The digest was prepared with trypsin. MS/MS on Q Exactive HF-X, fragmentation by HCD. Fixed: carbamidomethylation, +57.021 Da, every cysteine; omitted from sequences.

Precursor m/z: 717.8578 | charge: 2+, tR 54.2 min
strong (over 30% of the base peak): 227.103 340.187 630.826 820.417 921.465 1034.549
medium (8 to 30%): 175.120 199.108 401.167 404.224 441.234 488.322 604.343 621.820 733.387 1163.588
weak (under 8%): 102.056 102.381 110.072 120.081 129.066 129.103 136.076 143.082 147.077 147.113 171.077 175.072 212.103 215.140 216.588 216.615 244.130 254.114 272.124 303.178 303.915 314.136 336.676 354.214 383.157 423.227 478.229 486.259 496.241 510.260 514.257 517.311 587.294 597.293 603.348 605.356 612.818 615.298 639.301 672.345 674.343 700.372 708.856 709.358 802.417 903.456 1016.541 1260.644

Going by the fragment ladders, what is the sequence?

Precursor record: m/z 717.8578 | charge 2+ | neutral mass 1433.701 Da.

y-ion ladder, read starting at the C-terminus, from H2O plus a proton (19.018):
y1 175.120: +156.102 = R
y2 303.178: +128.058 = Q
y3 404.224: +101.046 = T
y4 517.311: +113.087 = L/I
y5 604.343: +87.032 = S
y6 733.387: +129.044 = E
y7 820.417: +87.030 = S
y8 921.465: +101.048 = T
y9 1034.549: +113.084 = L/I
y10 1163.588: +129.039 = E
y11 1260.644: +97.056 = P
Last y ion to whole peptide (MH+): 174.06 = perhaps S + S

We read the b series from the N-terminus, starting from a proton (1.007):
b2 175.072: +174.065 = perhaps S + S
b3 272.124: +97.052 = P
b4 401.167: +129.043 = E
b5 514.257: +113.090 = L/I
b6 615.298: +101.041 = T

These singly charged ions give only part of the sequence: [174.065 Da]PELTSESLTQR. L is written for L/I.

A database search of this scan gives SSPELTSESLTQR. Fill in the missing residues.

174.065 Da is SS, whose residues add up to 174.064.
Calculated mass 1433.700 Da; observed 1433.701 Da.

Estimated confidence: 0.99
Fragment assignments: [(102.056, "imm(E)"), (147.077, "a2"), (175.072, "b2"), (175.120, "y1"), (199.108, "internal-PE-CO"), (215.140, "internal-LT"), (227.103, "internal-PE"), (244.130, "a3"), (254.114, "b3-H2O"), (272.124, "b3"), (303.178, "y2"), (314.136, "internal-SPE"), (340.187, "internal-PEL"), (383.157, "b4-H2O"), (401.167, "b4"), (404.224, "y3"), (441.234, "internal-PELT"), (486.259, "a5"), (496.241, "b5-H2O"), (514.257, "b5"), (517.311, "y4"), (597.293, "b6-H2O"), (604.343, "y5"), (615.298, "b6"), (621.820, "y11-H2O++"), (630.826, "y11++"), (674.343, "y12++"), (708.856, "precursor-H2O++"), (709.358, "precursor-H2O++ M+1"), (733.387, "y6"), (820.417, "y7"), (903.456, "y8-H2O"), (921.465, "y8"), (1016.541, "y9-H2O"), (1034.549, "y9"), (1163.588, "y10"), (1260.644, "y11")]